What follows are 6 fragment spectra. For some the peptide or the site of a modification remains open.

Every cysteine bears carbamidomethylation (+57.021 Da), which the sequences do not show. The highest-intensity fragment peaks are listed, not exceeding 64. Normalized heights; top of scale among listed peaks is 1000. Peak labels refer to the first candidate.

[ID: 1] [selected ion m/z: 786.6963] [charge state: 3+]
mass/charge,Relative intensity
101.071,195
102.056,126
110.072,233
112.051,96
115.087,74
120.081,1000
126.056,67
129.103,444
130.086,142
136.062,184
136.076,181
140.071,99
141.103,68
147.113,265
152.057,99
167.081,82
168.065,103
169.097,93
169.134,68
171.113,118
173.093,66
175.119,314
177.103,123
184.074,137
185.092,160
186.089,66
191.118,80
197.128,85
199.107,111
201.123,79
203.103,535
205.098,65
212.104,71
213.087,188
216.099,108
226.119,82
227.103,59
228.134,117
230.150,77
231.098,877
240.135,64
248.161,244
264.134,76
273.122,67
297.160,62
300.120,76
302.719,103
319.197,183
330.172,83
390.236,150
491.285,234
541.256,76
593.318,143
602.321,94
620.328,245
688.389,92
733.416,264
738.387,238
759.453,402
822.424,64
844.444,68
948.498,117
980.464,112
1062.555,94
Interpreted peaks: y1 147.113, y2 248.161, y3 319.197, y4 390.236, y5 491.285, y6 620.328, y7 733.416, b2 231.098, b3 330.172, y1-H2O 129.103, y1-NH3 130.086, y2-H2O 230.150, y6-H2O 602.321, y8-NH3 844.444, b2-H2O 213.087, b10-H2O 980.464, a2 203.103, internal-TA 173.093, internal-FG-CO 177.103, internal-AN 186.089, internal-FG 205.098, internal-VQ 228.134, Imm-Q 101.071, Imm-E 102.056, Imm-H 110.072, Imm-F 120.081
Rank 1: TEVQFGHAGAFANS(ph)QLETAATK
Posterior probability: 75%
Could also be: T(ph)EVQFGHAGAFANSQLETAATK (prob. 10%)
Neutral mass: 2357.067 Da

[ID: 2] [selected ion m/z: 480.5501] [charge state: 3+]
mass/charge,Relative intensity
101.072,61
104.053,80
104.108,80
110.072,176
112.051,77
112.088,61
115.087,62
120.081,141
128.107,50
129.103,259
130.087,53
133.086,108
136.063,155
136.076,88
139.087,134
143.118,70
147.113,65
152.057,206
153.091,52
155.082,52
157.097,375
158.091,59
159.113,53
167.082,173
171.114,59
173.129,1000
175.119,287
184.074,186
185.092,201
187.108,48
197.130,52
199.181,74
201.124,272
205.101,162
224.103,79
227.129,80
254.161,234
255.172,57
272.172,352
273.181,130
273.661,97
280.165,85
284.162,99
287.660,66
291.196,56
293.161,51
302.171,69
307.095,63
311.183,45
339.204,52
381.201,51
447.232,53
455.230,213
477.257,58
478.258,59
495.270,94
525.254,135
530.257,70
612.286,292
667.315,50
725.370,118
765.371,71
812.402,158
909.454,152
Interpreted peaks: y1 175.119, b2 201.124, b3 302.171, b5 530.257, y1-NH3 158.091, y3-H3PO4 381.201, y5-H3PO4 525.254, y6-H3PO4 612.286, y7-H3PO4 725.370, y8-H3PO4 812.402, y9-H3PO4 909.454, y9-H3PO4(2+) 455.230, b3-H2O 284.162, a2 173.129, Imm-M 104.053, Imm-H 110.072, Imm-R-NH3 112.088
Rank 1: SLTMPSLSGSHS(ph)R
Posterior probability: 65%
Could also be: SLTMPSLSGS(ph)HSR (prob. 30%)
Neutral mass: 1438.628 Da

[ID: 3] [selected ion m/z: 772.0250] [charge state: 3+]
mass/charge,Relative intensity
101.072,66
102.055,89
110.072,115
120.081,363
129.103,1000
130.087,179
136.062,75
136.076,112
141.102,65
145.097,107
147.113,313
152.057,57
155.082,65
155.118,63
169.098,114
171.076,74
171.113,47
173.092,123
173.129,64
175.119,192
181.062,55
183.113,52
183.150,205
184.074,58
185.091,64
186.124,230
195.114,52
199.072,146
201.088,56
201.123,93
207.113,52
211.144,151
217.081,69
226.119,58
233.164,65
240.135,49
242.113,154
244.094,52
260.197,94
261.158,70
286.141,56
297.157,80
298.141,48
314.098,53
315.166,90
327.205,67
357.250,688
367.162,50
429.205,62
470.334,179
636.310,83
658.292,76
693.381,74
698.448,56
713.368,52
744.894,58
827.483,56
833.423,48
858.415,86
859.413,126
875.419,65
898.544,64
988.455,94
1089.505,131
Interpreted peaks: none
Rank 1: no peptide assigned
Neutral mass: 2313.053 Da

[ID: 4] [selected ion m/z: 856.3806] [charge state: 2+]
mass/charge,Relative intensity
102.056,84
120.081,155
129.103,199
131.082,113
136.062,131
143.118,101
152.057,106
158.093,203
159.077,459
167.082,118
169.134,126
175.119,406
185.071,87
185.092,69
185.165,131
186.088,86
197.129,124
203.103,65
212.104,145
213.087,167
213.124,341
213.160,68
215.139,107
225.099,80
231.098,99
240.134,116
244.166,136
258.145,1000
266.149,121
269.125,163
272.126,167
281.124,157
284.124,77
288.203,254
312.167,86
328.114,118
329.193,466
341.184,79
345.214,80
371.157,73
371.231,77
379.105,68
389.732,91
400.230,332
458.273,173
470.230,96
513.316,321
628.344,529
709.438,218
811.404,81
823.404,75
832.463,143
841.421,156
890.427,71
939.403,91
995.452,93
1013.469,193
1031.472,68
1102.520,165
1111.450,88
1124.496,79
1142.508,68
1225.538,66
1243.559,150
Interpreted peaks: y1 175.119, y2 288.203, y5 628.344, y8 939.403, y10 1111.450, b2 159.077, b3 258.145, b4 371.231, y1-NH3 158.093, y8-H3PO4 841.421, y10-H3PO4 1013.469, y11-H3PO4 1142.508, y12-H3PO4 1243.559, b3-H2O 240.134, a2 131.082, internal-VI-CO 185.165, internal-IT-H2O 197.129, internal-TE-CO 203.103, internal-PN 212.104, internal-TE-H2O 213.087, internal-VI 213.160, internal-IT 215.139, internal-TE 231.098, internal-S(ph)PN 379.105, Imm-E 102.056
Rank 1: SAVITEGDGSS(ph)PNELR
Posterior probability: 85%
Could also be: SAVITEGDGS(ph)SPNELR (prob. 15%)
PTMs: phosphorylation on S11
Calculated monoisotopic mass: 1710.7462 Da
Precursor mass error: +0.3 ppm
Neutral mass: 1710.747 Da

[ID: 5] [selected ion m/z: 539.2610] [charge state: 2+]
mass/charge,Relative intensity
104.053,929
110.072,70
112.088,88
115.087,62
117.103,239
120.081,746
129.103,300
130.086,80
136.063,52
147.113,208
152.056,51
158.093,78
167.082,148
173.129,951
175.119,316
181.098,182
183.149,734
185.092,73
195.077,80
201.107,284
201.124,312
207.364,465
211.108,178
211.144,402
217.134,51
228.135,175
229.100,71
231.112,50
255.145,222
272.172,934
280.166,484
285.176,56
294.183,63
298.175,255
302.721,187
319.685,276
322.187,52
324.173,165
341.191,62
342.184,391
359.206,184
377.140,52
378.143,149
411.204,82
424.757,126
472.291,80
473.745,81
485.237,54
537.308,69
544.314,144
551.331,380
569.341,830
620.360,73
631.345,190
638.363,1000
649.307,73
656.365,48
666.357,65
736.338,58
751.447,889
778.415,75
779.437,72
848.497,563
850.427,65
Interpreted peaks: y1 175.119, y2 272.172, y3 359.206, y4 472.291, y5 569.341, y5(2+) 285.176, y6 736.338, y8(2+) 473.745, b2 229.100, b3 342.184, y1-NH3 158.093, y2-NH3 255.145, y3-H2O 341.191, y4-NH3(2+) 228.135, y5-H2O 551.331, y6-H3PO4 638.363, y6-H3PO4(2+) 319.685, y7-H3PO4 751.447, y8-H3PO4 848.497, y8-H3PO4(2+) 424.757, b3-H2O 324.173, b4-H3PO4 411.204, a2 201.107, internal-SP-H2O 167.082, internal-LS-CO 173.129, internal-PL-CO 183.149, internal-SP 185.092, internal-LS 201.124, internal-PL 211.144, internal-PLS-H2O 280.166, internal-PLS 298.175, internal-PLS(ph) 378.143, Imm-M 104.053, Imm-R-NH3 112.088
Rank 1: MPLS(ph)PLSPR
Posterior probability: 98%
PTMs: phosphorylation on S4
Calculated monoisotopic mass: 1076.5090 Da
Precursor mass error: -1.4 ppm
Neutral mass: 1076.507 Da

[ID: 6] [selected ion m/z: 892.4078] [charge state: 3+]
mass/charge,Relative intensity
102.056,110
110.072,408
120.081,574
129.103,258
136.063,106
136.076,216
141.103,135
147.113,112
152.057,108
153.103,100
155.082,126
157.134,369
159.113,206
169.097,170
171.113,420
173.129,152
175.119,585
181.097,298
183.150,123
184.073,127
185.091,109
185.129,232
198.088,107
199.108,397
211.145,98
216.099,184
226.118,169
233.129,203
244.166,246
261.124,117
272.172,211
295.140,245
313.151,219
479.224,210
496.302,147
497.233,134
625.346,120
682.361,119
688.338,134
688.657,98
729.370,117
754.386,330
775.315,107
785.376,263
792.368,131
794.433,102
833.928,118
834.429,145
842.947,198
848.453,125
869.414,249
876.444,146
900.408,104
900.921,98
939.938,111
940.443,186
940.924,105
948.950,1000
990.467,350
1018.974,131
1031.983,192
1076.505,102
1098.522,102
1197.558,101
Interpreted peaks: y1 175.119, y4 496.302, y5 625.346, y6 754.386, y7 869.414, y14(2+) 785.376, y17(2+) 948.950, b2 185.129, y17-H2O(2+) 939.938, y17-NH3(2+) 940.443, y18-H3PO4(2+) 990.467, a2 157.134, internal-AP-CO 141.103, internal-GP 155.082, internal-AP 169.097, internal-PT-CO 171.113, internal-PT-H2O 181.097, internal-TN-H2O 198.088, internal-PT 199.108, internal-TN 216.099, internal-GPA 226.118, internal-PTN-H2O 295.140, internal-PTN 313.151, Imm-E 102.056, Imm-H 110.072, Imm-F 120.081
Rank 1: IAPTNTT(ph)PTEGRGPAFDDEELHAR
Posterior probability: 90%
PTMs: phosphorylation on T7
Calculated monoisotopic mass: 2674.2024 Da
Precursor mass error: -0.3 ppm
Neutral mass: 2674.202 Da

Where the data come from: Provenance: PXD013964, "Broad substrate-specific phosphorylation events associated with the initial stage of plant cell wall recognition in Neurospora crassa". The biological source of the sample is Neurospora crassa. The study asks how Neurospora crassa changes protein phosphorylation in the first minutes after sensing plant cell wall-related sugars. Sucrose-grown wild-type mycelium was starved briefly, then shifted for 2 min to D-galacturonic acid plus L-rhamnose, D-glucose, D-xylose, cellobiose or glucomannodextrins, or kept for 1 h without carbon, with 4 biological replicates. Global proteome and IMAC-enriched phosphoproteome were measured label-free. These spectra were measured on Q Exactive.